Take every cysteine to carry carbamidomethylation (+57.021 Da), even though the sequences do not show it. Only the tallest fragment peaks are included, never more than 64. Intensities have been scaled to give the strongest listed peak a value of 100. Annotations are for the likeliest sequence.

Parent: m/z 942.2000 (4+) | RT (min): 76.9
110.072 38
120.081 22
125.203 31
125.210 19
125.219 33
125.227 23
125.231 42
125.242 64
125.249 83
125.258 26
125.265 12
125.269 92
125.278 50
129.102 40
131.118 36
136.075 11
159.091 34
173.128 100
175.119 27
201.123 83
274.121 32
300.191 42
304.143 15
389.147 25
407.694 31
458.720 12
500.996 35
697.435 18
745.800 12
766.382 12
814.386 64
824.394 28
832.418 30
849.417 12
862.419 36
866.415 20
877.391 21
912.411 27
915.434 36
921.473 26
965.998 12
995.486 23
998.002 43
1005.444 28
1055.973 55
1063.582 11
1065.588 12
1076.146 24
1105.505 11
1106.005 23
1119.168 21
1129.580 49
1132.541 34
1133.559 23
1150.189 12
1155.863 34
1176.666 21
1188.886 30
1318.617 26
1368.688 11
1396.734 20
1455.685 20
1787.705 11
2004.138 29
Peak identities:
- 175.12: y(1)
- 766.38: y(6)
- 995.49: y(8)
- 1132.54: y(9)
- 1318.62: y(10)
- 1455.69: y(11)
- 912.41: y(14) 2+
- 1005.44: y(15) 2+
- 1055.97: y(16) 2+
- 1105.51: y(17) 2+
- 1155.86: y(27) 3+
- 1188.89: y(28) 3+
- 201.12: b(2)
- 300.19: b(3)
- 697.44: b(6)
- 998.00: b(17)-H2O 2+
- 173.13: a(2)
- 110.07: imm. H
- 136.08: imm. Y
- 159.09: imm. W
- 1106.01: y(17) 2+ 13C
Ranked matches: {"SLVLQRPQTWADCVTWACHHWHTQYSNNIR with an M+1 precursor": "90%"}
Backbone bonds with an ion: 13 of 29 | From protein: Ubiquitin-like modifier-activating enzyme 1 (UBA1, P22314) | Protein positions: 694-723 | Observed mass: 3764.771 Da (M+1 peak) | Stretches of unproven order: S1-L2, L4-R6, P7-C13, A17-H19, T23-Q24, Y25-I29

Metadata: Organism(s): Homo sapiens. Experimental condition: material: Burkitt lymphoma cells; extract: phosphotyrosine enrichment; method: Q Exactive LC-MS/MS. Protein cleavage by trypsin. For these spectra the fragmentation method was HCD.